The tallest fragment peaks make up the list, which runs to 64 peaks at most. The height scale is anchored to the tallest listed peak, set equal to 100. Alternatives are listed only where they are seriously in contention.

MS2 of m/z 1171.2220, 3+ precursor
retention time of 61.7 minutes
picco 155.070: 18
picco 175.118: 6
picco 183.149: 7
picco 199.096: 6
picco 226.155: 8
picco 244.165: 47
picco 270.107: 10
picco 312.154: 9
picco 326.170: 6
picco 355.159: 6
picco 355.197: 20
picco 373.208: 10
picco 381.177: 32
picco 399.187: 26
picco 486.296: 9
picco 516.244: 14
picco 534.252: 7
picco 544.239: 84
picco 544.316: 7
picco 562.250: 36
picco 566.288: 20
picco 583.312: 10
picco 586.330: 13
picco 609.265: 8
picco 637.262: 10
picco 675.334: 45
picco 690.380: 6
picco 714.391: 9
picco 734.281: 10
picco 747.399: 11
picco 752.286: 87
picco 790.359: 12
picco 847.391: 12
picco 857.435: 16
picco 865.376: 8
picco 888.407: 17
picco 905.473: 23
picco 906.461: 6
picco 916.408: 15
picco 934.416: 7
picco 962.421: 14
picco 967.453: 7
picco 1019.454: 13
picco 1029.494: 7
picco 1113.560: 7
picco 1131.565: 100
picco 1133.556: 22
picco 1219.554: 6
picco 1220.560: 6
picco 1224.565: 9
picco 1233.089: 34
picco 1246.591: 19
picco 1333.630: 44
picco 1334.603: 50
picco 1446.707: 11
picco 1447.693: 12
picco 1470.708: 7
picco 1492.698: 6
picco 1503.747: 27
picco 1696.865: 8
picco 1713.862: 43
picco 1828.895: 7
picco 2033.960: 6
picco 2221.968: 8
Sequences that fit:
1. [Gln->pyro-Glu]-QSLSYLDGSLPGDYGFDPLGLSDPEGTGGFIEPK [99%]
PTMs: cyclisation to pyroglutamate on the N-terminus
Precursor error: +2.5 ppm
Backbone bonds with an ion: 21 of 33
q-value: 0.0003
Observed mass: 3510.644 Da
Order taken from the database: Q1-L3, P11-F16, P18-L19, P24-E25, G26-T27, G29-F30, P33-K34
Assignments: {"226.155": "y2-H2O", "244.165": "y2", "270.107": "internal PGD", "312.154": "b3", "326.170": "internal DPL", "355.197": "y3-H2O", "373.208": "y3", "381.177": "b4-H2O", "399.187": "b4", "486.296": "y4", "534.252": "a5", "544.239": "b5-H2O", "562.250": "b5", "566.288": "y11²⁺", "583.312": "internal PLGLSD", "637.262": "internal PGDYGF", "675.334": "b6", "690.380": "y6", "747.399": "y7", "790.359": "b7", "847.391": "b8", "857.435": "y17²⁺", "905.473": "y9", "916.408": "b9-H2O", "934.416": "b9", "1029.494": "b10-H2O", "1113.560": "y11-H2O", "1131.565": "y11", "1224.565": "y24-NH3²⁺", "1233.089": "y24²⁺", "1246.591": "y12", "1333.630": "y13", "1446.707": "y14", "1503.747": "y15", "1696.865": "y17-NH3", "1713.862": "y17", "1828.895": "y18"}

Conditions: organism=Nicotiana benthamiana. The sample: material: leaf; treatment: vehicle (DMSO). Peptides were produced with trypsin as the protease. MS instrument: Q Exactive | fragmentation: HCD.